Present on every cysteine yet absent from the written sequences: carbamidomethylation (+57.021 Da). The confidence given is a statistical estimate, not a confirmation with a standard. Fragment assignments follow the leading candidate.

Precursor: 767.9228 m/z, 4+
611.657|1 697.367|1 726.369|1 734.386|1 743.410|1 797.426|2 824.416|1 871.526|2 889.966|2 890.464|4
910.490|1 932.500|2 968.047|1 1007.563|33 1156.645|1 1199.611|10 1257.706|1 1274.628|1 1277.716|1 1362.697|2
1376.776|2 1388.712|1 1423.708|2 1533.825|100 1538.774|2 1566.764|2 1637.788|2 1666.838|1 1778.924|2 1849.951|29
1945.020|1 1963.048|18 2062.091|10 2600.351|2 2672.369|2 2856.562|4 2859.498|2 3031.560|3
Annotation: 797.426 -> y7 | 1007.563 -> y9 | 2672.369 -> y25 | 2856.562 -> y27 | 1277.716 -> b12 | 1376.776 -> b13 | 1778.924 -> b17 | 889.966 -> b17 2+ | 1849.951 -> b18 | 1963.048 -> b19 | 2062.091 -> b20 | 932.500 -> b27 3+ | 1945.020 -> b19-H2O
Top candidate: VLALAALHHHVDVASEDALVPLASHLDVR
Confidence: good
Chemical formula: C137H222N40O40
Error: +1.8 ppm
Backbone bonds with an ion: 10 of 28
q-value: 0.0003
Species: Escherichia coli
Residues the ladder does not order: V1-L2, A3-L4, A5-D12, A14-D17, P21-L22, A23-D27, V28-R29

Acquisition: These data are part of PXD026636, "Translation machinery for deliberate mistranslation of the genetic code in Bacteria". The biological material was derived from Escherichia coli. The study examines whether an unusual prolyl-tRNA synthetase isoform (ProRSx) and its tRNA (tRNAProA), found mainly in plant-pathogenic Streptomyces, let cells read GCU alanine codons as proline. A GFP-mCherry reporter protein was purified from Escherichia coli and analysed by mass spectrometry to detect Ala→Pro substitutions. Sample details: material: affinity-purified GFP-mCherry reporter protein; extract: trypsin and chymotrypsin digest. The digestion used trypsin. Spectra were acquired on timsTOF Pro.